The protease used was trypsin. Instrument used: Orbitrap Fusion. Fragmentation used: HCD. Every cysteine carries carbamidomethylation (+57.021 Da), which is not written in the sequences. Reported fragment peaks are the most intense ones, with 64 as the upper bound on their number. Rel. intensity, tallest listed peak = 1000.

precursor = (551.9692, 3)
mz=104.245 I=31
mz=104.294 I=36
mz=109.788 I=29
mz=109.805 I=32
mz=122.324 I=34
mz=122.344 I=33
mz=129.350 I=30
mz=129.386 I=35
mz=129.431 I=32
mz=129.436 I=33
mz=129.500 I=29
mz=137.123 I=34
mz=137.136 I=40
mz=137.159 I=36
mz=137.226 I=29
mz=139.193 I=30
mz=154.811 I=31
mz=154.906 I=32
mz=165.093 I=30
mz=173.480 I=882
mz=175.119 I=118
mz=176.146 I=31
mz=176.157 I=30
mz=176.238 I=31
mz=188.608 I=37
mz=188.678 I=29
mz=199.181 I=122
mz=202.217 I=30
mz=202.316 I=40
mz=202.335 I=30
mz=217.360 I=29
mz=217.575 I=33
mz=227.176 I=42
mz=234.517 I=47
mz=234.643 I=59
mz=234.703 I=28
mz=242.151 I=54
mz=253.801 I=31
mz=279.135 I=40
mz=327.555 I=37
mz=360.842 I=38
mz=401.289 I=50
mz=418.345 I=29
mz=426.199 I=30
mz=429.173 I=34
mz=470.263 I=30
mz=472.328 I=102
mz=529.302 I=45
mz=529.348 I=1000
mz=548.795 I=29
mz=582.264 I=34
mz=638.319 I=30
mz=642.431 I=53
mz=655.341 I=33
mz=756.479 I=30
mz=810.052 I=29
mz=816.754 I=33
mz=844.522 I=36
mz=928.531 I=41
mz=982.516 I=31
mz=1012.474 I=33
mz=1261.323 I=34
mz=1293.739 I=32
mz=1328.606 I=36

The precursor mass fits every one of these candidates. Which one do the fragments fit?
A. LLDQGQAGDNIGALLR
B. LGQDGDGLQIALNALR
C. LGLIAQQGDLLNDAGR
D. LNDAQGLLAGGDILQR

Which one? A, LLDQGQAGDNIGALLR.

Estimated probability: 99%
Labelled peaks: [(175.12, "y1"), (401.29, "y3"), (472.33, "y4"), (529.35, "y5"), (642.43, "y6"), (756.48, "y7"), (928.53, "y9"), (227.18, "b2"), (470.26, "b4"), (655.34, "b6"), (1012.47, "b10"), (638.32, "b6-17"), (199.18, "a2"), (242.15, "int. IGA"), (429.17, "int. DQGQ")]